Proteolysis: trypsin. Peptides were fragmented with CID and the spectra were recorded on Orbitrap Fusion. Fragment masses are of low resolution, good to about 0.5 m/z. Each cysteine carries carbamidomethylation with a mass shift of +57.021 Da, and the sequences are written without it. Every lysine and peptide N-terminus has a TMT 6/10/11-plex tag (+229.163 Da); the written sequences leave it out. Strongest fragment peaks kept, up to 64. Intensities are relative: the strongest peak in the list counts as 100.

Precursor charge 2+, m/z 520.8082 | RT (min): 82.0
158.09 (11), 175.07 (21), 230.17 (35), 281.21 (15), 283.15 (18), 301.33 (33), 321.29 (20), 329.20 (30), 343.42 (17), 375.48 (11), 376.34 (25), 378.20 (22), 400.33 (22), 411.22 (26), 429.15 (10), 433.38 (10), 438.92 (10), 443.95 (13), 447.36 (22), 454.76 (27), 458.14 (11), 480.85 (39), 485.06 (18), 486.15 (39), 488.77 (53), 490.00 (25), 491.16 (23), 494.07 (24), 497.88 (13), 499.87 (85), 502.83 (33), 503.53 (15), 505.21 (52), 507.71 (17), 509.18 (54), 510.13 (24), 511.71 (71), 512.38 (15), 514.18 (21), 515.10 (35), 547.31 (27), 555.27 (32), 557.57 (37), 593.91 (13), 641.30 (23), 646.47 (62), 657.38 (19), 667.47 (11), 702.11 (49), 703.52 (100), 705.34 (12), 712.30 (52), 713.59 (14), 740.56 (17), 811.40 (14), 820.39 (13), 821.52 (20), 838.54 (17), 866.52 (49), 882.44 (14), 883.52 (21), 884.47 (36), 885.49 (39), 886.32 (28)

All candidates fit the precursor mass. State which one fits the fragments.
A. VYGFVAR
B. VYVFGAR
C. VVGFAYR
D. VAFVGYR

D
Matched b and y fragment ions: 4 for A, 4 for B, 6 for C and 11 for D.

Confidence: 95%
Fragment matches:
703.52,b5
511.71,precursor-H2O^2
646.47,b4
712.30,y6
866.52,b6
301.33,a1
329.20,b1
547.31,b3
641.30,y5
400.33,b2
378.20,y3-NH3
175.07,y1
838.54,a6
158.09,y1-NH3